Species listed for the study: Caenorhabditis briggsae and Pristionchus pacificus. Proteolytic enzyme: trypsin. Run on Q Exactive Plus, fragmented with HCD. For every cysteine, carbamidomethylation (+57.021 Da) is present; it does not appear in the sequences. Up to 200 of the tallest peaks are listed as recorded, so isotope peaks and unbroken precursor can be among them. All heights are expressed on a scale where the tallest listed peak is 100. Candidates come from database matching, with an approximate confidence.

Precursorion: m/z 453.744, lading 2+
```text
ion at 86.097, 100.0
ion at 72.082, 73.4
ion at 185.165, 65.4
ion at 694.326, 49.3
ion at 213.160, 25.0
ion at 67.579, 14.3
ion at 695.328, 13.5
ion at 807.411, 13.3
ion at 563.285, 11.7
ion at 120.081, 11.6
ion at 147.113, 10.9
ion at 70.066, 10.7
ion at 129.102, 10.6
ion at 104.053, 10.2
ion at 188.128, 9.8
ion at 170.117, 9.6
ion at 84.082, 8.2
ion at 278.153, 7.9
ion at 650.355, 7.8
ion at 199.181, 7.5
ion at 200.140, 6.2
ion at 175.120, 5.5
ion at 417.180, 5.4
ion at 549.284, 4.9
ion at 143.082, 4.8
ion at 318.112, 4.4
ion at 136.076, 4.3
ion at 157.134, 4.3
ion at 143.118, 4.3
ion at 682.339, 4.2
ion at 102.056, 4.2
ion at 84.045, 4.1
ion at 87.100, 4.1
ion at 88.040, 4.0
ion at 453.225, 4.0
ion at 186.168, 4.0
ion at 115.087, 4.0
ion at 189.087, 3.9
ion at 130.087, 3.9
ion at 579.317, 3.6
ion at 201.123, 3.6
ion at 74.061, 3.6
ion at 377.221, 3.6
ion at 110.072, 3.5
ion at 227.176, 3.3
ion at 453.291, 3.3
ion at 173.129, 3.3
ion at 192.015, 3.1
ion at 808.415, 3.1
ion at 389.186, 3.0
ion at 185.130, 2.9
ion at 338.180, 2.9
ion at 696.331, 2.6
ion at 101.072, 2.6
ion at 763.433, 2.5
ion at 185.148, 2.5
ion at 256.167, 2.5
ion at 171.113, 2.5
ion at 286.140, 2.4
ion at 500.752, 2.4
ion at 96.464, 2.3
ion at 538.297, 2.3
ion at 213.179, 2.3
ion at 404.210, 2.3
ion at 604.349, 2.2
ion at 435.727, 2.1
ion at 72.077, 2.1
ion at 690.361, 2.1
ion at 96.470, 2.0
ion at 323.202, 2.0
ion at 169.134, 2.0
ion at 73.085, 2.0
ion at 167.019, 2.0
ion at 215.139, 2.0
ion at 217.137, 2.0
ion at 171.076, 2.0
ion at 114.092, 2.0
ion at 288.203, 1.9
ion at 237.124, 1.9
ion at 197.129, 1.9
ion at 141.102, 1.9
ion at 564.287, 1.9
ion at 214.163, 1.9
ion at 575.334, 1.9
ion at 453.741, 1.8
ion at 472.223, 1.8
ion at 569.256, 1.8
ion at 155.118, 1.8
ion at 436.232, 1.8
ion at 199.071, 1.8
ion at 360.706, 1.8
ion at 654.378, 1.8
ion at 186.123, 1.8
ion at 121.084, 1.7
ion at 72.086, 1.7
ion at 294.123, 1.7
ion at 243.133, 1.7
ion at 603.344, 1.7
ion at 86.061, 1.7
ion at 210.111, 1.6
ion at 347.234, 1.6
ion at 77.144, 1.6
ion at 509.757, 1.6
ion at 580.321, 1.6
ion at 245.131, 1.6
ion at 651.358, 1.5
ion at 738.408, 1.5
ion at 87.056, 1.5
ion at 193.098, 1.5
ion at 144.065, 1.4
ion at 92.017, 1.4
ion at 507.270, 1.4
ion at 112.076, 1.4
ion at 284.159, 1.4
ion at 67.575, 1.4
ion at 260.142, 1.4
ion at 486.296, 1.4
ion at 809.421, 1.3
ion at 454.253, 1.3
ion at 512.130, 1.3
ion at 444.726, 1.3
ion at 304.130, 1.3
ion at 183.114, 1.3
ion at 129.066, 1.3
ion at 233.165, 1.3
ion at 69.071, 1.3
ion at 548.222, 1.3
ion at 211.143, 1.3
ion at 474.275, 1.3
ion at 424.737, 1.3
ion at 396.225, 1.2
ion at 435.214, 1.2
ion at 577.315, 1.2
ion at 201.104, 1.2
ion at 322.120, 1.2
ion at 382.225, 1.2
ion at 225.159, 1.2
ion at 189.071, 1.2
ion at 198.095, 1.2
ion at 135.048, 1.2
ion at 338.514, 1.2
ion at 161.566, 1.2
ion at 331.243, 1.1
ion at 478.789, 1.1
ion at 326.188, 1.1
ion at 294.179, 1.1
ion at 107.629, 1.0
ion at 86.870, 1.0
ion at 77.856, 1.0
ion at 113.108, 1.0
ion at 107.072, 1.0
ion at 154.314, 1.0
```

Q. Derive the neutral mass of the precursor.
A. 905.473 Da, where the mass equals 2 times (m/z − 1.00728).

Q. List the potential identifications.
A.
* VLMGEVMK 0.95

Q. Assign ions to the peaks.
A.
m/z 147.113: y(1)
m/z 278.153: y(2)
m/z 377.221: y(3)
m/z 563.285: y(5)
m/z 694.326: y(6)
m/z 807.411: y(7)
m/z 404.210: y(7)++
m/z 213.160: b(2)
m/z 129.102: y(1)-H2O
m/z 130.087: y(1)-NH3
m/z 260.142: y(2)-H2O
m/z 326.188: b(3)-H2O
m/z 185.165: a(2)
m/z 453.741: parent++
m/z 189.071: int MG
m/z 217.137: int LM-CO
m/z 245.131: int LM
m/z 286.140: int GEV
m/z 318.112: int MGE
m/z 417.180: int MGEV
m/z 72.082: imm(V)
m/z 84.045: imm(E-H2O)
m/z 84.082: imm(K-NH3)
m/z 86.097: imm(L/I)
m/z 102.056: imm(E)
m/z 104.053: imm(M)
m/z 73.085: imm(V) 13C
m/z 87.100: imm(L/I) 13C
m/z 186.168: a(2) 13C
m/z 214.163: b(2) 13C
m/z 564.287: y(5) 13C
m/z 695.328: y(6) 13C
m/z 696.331: y(6) 13C2
m/z 808.415: y(7) 13C
m/z 809.421: y(7) 13C2
Probable co-eluting peptide: AAIATMLSK (2+), giving b(2) 143.082, b(3) 256.167, y(5) 579.317, y(6) 650.355, y(7) 763.433